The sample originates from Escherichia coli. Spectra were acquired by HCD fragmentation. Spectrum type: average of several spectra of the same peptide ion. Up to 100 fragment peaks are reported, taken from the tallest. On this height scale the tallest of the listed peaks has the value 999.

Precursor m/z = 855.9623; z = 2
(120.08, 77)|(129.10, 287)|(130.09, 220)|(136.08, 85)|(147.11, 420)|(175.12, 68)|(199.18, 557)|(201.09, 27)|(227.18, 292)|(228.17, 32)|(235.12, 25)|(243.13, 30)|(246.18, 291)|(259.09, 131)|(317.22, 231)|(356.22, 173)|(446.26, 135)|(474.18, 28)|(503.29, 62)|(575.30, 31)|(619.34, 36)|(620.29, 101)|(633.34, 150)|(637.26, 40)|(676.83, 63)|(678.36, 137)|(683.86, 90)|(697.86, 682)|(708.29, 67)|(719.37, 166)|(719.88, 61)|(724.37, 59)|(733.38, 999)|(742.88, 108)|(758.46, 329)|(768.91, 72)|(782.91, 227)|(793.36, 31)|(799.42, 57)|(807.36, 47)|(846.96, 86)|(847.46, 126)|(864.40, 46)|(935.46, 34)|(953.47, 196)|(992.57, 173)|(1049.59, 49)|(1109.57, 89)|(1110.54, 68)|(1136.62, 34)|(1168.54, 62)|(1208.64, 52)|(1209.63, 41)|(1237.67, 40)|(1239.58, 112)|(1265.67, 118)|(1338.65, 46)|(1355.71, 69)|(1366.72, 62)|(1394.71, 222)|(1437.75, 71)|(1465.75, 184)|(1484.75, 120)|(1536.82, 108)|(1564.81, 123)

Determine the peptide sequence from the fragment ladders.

Taking the precursor at m/z 855.9623 with its charge of 2+, we get a neutral mass of 1709.910 Da.

y ladder from the C-terminus, baseline water + proton = 19.018:
y1 147.11: +128.09 = K
y2 246.18: +99.07 = V
y3 317.22: +71.04 = A
y4 446.26: +129.04 = E
y5 575.30: +129.04 = E
y ion 953.47: +378.17 = an unassigned stretch
y ion 1109.57: +156.10 = R
y ion 1208.64: +99.07 = V
y ion 1355.71: +147.07 = F
y ion 1484.75: +129.04 = E
Beyond the last y ion, up to the whole peptide (MH+): 226.17 = a gap consistent with L/I + L/I

b fragments, read from the N-terminus, starting with one proton (1.007):
b2 227.18: +226.17 = a gap consistent with L/I + L/I
b3 356.22: +129.04 = E
b4 503.29: +147.07 = F
b6 758.46: +255.17 = a gap, perhaps R + V
b8 992.57: +234.11 = a gap, perhaps A + Y, or F + S, or H + P
b9 1049.59: +57.02 = G
b10 1136.62: +87.03 = S
b11 1265.67: +129.05 = E
b12 1394.71: +129.04 = E
b13 1465.75: +71.04 = A
b14 1564.81: +99.06 = V
Remainder from the last b ion to MH+ minus water: 128.10 = K

These singly charged ions give only part of the sequence: <226.17>EFVR<234.11>GSEEAVK.

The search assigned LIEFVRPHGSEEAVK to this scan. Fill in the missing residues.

226.17: LI, 226.168 by calculation
234.11: PH, 234.112 by calculation
Whole peptide: calculated 1709.910 Da, measured 1709.910.

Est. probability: 99%
Ion assignments: 120.08 = immonium F | 129.10 = y1-H2O | 130.09 = y1-NH3 | 147.11 = y1 | 199.18 = a2 | 201.09 = internal EA | 227.18 = b2 | 228.17 = y2-H2O | 235.12 = internal PH | 243.13 = internal IE | 246.18 = y2 | 259.09 = internal EE | 317.22 = y3 | 356.22 = b3 | 446.26 = y4 | 503.29 = b4 | 575.30 = y5 | 633.34 = b11²⁺ | 637.26 = internal PHGSEE | 678.36 = y12²⁺ | 697.86 = b12²⁺ | 724.37 = b13-H2O²⁺ | 733.38 = b13²⁺ | 742.88 = y13²⁺ | 758.46 = b6 | 782.91 = b14²⁺ | 799.42 = y14²⁺ | 846.96 = parent-H2O²⁺ | 847.46 = parent-H2O²⁺ 13C | 935.46 = y9-H2O | 953.47 = y9 | 992.57 = b8 | 1049.59 = b9 | 1109.57 = y10 | 1136.62 = b10 | 1208.64 = y11 | 1209.63 = y11 13C | 1237.67 = a11 | 1265.67 = b11 | 1355.71 = y12 | 1366.72 = a12 | 1394.71 = b12 | 1437.75 = a13 | 1465.75 = b13 | 1484.75 = y13 | 1536.82 = a14 | 1564.81 = b14